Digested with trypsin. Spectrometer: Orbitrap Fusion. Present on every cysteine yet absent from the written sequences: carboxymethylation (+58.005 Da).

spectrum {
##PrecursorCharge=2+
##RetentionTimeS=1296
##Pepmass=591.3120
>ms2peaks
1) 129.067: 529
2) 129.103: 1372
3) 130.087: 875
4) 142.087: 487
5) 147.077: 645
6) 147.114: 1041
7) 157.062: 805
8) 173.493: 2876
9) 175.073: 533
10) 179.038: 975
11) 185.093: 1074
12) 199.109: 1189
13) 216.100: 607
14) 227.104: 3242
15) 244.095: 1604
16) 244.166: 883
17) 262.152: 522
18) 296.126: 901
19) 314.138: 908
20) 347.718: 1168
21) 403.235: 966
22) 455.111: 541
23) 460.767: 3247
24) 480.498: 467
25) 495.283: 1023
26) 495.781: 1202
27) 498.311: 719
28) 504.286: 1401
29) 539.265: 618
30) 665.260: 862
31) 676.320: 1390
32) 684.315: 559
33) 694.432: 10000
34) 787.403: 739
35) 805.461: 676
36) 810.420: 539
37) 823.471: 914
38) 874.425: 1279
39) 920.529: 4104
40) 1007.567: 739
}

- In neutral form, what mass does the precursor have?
  1180.609 Da, where the mass equals 2 times (m/z − 1.00728).

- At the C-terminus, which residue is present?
  Residue: lysine (K).

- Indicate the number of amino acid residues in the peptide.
  It contains 11 residues.

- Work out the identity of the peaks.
  y1 +K (147.11); y4 +THL (498.31); y6 +PV (694.43); y6(2+) (347.72); y7 +E (823.47); y8 +P (920.53); y8(2+) (460.77); y9 +S (1007.57); y9(2+) (504.29); b2 +SS (175.07); b7 (684.32); y1-18 (129.10); y1-17 (130.09); y7-18 (805.46); y7-18(2+) (403.24); y9-18(2+) (495.28); b2-18 (157.06); b3-18 (244.10); a2 (147.08); internal SP (185.09); internal PE-28 (199.11); internal PE (227.10); internal SPE-18 (296.13); internal SPE (314.14); y9-18(2+) isotope (495.78)

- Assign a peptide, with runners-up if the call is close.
  SSSPEPVTHLK, almost certain